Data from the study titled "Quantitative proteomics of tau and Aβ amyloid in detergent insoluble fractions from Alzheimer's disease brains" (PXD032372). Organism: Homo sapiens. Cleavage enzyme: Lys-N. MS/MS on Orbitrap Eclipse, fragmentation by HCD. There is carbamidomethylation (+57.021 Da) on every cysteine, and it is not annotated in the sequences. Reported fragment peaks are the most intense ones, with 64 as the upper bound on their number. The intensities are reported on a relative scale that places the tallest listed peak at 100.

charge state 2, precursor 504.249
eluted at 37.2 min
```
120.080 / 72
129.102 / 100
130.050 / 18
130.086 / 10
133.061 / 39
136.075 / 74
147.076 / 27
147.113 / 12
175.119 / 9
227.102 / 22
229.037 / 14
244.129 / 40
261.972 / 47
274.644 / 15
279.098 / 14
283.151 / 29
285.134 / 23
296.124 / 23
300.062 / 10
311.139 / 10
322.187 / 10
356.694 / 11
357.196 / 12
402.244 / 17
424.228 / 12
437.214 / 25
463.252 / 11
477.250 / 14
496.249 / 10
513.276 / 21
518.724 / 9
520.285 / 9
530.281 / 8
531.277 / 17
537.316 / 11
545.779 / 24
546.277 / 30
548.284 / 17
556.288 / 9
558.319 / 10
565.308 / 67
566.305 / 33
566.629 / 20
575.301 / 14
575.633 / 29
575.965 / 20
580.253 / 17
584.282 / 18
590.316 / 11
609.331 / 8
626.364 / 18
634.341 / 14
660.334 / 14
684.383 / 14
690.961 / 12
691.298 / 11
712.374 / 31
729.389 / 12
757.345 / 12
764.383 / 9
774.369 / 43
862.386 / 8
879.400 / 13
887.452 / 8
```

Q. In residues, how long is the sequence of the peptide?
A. The peptide has 8 residues.

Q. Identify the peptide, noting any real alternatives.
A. KDAIHFYN
Probability: 99%

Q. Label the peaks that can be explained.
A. 133.06 [y1], 296.12 [y2], 580.25 [y4], 879.40 [y7], 244.13 [b2], 565.31 [b5], 712.37 [b6], 356.69 [b6^2+], 279.10 [y2-NH3], 227.10 [b2-NH3], 548.28 [b5-NH3], 274.64 [b5-NH3^2+], 537.32 [a5], 684.38 [a6], 322.19 [int. AIH], 437.21 [int. DAIH], 120.08 [imm. F], 136.08 [imm. Y]
Probable second peptide in the scan: KQQQLLNEENLR, 3+, precursor 504.94. Ions: 175.12 [y1], 402.24 [y3], 513.28 [b4], 626.36 [b5], 660.33 [y5], 774.37 [y6]